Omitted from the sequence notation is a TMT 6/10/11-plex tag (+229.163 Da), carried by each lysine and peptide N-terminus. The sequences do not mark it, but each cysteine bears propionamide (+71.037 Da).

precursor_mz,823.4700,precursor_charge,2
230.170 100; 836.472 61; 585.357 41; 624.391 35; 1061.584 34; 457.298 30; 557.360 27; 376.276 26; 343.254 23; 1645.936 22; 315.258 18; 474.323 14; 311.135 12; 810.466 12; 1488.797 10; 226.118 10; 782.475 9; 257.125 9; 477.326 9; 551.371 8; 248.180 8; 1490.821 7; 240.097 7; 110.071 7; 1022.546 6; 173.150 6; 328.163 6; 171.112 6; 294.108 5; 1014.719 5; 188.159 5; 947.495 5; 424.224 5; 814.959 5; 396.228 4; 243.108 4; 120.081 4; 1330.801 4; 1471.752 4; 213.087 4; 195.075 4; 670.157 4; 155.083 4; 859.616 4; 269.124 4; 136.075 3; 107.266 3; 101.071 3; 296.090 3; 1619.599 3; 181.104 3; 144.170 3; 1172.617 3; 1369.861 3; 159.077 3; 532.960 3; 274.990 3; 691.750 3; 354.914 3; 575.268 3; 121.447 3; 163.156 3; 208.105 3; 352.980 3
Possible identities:
* LNQPQPDFTK - 0.99
Modifications: only the fixed ones
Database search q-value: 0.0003
Organism: Mus musculus
Residues whose order the peaks leave open: P4-Q5, P6-D7
Fragment annotation:
| m/z | ion |
|---|---|
| 230.17 | cleaved tag |
| 836.47 | y5 |
| 585.36 | b3 |
| 624.39 | y3 |
| 1061.58 | y7 |
| 457.30 | b2 |
| 557.36 | a3 |
| 376.28 | y1 |
| 343.25 | b1 |
| 1645.94 | parent |
| 315.26 | a1 |
| 810.47 | b5 |
| 226.12 | int. QP |
| 782.48 | a5 |
| 477.33 | y2 |
| 1022.55 | b7 |
| 947.50 | y6-NH3 |
| 814.96 | parent-NH3^2 |
| 243.11 | int. NQ |
| 120.08 | imm(F) |
| 213.09 | int. PD |
| 101.07 | imm(Q) |
| 1172.62 | y8-NH3 |

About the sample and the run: The specimen is from Mus musculus. Recorded for this sample: material: brain myelin; mixed conditions: wild type and FA2H knockout at 6, 13 and 17 months. The peptides result from digestion with trypsin. These spectra were measured on LTQ Orbitrap Velos. Peaks come from MaxQuant's processed lists, in which most multiply charged fragments are given as 1+.